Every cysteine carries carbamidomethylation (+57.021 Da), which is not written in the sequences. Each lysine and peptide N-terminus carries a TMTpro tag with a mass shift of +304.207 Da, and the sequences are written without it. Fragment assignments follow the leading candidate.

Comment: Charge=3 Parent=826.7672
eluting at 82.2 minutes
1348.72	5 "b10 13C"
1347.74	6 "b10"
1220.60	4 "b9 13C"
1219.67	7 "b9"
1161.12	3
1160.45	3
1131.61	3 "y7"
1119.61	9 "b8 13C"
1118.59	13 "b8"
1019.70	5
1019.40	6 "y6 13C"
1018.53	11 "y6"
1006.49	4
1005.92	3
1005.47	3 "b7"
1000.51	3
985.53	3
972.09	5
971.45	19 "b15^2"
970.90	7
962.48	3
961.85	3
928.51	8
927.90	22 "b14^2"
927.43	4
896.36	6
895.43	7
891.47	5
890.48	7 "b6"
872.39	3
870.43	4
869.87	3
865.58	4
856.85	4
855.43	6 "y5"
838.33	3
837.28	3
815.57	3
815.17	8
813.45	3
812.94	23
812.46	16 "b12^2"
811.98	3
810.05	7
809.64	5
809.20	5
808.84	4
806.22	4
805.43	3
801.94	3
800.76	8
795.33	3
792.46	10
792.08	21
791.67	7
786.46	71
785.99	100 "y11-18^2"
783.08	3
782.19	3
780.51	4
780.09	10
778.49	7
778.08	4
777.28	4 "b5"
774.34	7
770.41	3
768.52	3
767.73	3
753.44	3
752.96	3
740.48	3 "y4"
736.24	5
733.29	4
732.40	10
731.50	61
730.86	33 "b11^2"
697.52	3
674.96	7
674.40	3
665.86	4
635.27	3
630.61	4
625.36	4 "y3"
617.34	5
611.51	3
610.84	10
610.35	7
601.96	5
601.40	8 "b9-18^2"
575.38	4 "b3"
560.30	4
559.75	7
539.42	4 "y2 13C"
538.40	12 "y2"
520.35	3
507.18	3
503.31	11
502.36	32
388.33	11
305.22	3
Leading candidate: GNVSDIDLTQLYDDSKS
P(correct): 99%
Mods: only the fixed ones; Molecular formula: C94[13C]14H174N22[15N]4O39; Calculated monoisotopic mass: 2477.2783 Da; Matched intensity: 36%; Bonds covered: 12 of 16; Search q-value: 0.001; Measured neutral mass: 2477.280 Da; Peptide ends: one end was not made by the enzyme; Order not shown by the fragments: G1-V3, S4-D5, K16-S17

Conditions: The biological material was derived from Streptomyces formicae. The sample: material: whole-cell biomass; medium: SFM agar; time: 5 days growth. Proteolysis: trypsin. The measurements used Orbitrap Eclipse as the mass spectrometer and CID for fragmentation. Expect fragment mass errors of up to 0.5 m/z.